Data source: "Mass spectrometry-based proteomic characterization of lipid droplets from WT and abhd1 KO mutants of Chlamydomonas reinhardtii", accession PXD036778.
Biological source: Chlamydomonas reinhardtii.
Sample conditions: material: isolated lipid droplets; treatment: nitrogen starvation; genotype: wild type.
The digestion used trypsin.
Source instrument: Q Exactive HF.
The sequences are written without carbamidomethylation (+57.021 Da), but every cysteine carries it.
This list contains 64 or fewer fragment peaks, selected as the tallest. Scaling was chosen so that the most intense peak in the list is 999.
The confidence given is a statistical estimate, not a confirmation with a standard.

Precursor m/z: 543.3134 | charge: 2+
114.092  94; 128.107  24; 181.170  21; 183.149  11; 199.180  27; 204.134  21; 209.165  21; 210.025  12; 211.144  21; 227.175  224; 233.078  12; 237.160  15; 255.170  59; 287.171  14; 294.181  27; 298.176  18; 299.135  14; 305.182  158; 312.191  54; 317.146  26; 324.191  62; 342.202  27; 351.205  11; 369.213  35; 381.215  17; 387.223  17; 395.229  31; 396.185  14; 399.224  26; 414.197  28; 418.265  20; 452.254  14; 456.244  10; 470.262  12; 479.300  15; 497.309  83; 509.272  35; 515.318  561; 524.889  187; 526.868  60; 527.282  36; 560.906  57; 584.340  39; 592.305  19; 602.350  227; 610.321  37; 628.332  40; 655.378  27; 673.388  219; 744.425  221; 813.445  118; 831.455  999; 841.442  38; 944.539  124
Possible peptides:
1. (ac)-VLSAASPLTGK [moderate]
Interpreted peaks:
204.13	y2
305.18	y3
418.27	y4
515.32	y5
602.35	y6
673.39	y7
744.43	y8
831.46	y9
944.54	y10
255.17	b2
342.20	b3
287.17	y3-18
497.31	y5-18
584.34	y6-18
655.38	y7-18
813.45	y9-18
237.16	b2-18
324.19	b3-18
395.23	b4-18
114.09	a1
227.18	a2
183.15	int(PL-28)
211.14	int(PL)
294.18	int(PLT-18)
298.18	int(SPL)
312.19	int(PLT)
317.15	int(SAAS)
369.21	int(ASPL)
399.22	int(SPLT)